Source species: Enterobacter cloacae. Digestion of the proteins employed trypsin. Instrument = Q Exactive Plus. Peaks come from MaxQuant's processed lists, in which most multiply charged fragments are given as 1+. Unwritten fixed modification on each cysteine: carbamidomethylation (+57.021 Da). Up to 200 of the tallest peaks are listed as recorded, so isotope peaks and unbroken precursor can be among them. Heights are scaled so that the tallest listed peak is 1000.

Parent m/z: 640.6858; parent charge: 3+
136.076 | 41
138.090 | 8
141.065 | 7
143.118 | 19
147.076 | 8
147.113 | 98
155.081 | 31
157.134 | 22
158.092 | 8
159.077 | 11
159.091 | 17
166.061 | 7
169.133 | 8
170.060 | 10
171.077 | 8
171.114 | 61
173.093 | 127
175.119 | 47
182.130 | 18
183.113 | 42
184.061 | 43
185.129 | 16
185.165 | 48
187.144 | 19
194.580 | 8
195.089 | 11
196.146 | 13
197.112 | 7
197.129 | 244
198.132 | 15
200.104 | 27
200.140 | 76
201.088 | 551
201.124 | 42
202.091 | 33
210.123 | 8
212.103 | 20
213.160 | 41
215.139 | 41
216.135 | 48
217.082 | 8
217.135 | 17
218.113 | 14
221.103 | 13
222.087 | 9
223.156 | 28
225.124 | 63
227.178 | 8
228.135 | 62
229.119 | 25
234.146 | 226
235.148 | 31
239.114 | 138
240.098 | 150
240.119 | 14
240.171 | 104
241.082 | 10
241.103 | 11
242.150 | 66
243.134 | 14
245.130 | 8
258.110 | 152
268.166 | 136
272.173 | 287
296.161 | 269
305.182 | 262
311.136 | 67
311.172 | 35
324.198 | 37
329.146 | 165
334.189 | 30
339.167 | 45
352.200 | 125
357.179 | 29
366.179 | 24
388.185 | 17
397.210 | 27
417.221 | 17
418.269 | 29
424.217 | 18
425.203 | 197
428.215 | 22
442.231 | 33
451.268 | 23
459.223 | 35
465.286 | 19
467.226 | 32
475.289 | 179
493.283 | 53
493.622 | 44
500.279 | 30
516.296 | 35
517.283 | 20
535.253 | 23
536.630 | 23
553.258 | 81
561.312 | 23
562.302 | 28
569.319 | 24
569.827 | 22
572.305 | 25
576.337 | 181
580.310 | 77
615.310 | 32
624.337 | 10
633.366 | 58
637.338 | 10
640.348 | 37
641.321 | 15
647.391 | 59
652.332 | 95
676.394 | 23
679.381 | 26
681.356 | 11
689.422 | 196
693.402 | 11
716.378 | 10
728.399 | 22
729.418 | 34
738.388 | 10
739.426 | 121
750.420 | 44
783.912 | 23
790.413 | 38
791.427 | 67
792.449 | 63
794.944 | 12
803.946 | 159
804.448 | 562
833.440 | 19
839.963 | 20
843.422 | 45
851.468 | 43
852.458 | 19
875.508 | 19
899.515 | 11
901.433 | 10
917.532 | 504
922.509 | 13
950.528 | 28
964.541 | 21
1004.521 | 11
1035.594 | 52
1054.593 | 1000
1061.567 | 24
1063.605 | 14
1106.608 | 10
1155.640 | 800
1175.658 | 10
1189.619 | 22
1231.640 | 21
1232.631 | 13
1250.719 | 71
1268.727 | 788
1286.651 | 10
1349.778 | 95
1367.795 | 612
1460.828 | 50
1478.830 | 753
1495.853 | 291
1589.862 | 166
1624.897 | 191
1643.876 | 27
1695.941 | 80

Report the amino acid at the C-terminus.
The residue is lysine (K).

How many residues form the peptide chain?
The peptide has 18 residues.

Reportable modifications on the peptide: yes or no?
Yes, it carries cyclisation to pyroglutamate on the N-terminus.

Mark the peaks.
internal TG-H2O	141.065
internal GI-CO	143.118
y1	147.113
internal LA-CO	157.134
internal TG	159.077
internal GI	171.114
internal AE-CO	173.093
internal LA	185.129
internal VL-CO	185.165
internal LT-CO	187.144
a2	197.129
a2 13C	198.132
internal QV-CO	200.140
internal AE	201.088
y4-NH3²⁺	201.124
internal AE 13C	202.091
internal VL	213.160
internal LT	215.139
y2-H2O	216.135
y2-H2O 13C	217.135
internal TH-H2O	221.103
b2	225.124
internal QV	228.135
internal LD	229.119
y2	234.146
y2 13C	235.148
internal TH	239.114
internal EQ-H2O	240.098
internal TH 13C	240.119
internal GIA	242.150
internal EQ	258.110
a3	268.166
b3	296.161
y3	305.182
internal AEQ-H2O	311.136
internal AEQ	329.146
internal LTH-H2O	334.189
internal EQV-H2O	339.167
internal LTH	352.200
internal EQV	357.179
internal HLD	366.179
a4	397.210
y4	418.269
b4	425.203
internal AEQV	428.215
internal LAEQ	442.231
internal VLTH	451.268
internal LTHL	465.286
internal THLD	467.226
y5	475.289
b5-H2O	535.253
b5	553.258
y11-H2O²⁺	569.319
y11-H2O²⁺ 13C	569.827
y6	576.337
a6	624.337
b6	652.332
y7	689.422
y14-H2O²⁺	739.426
y15-H2O²⁺	803.946
y8	804.448
y16-NH3²⁺	839.963
y9-H2O	899.515
y9	917.532
y10	1054.593
y11	1155.640
b11	1231.640
b11 13C	1232.631
y12-H2O	1250.719
y12	1268.727
y13-H2O	1349.778
y13	1367.795
y14-NH3	1478.830
y14	1495.853
y15	1624.897
y16	1695.941

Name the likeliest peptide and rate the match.
[Gln->pyro-Glu]-QLAEQVLTHLDLTGIASK 99%

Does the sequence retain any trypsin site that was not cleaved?
No.

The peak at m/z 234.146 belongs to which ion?
m/z 234.146 is identified as y2, representing the last 2 residues (SK), charge 1+.

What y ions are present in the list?
y1, y2, y3, y4, y5, y6, y7, y8, y9, y10, y11, y12, y13, y14, y15 and y16.

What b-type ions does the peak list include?
b2, b3, b4, b5, b6 and b11.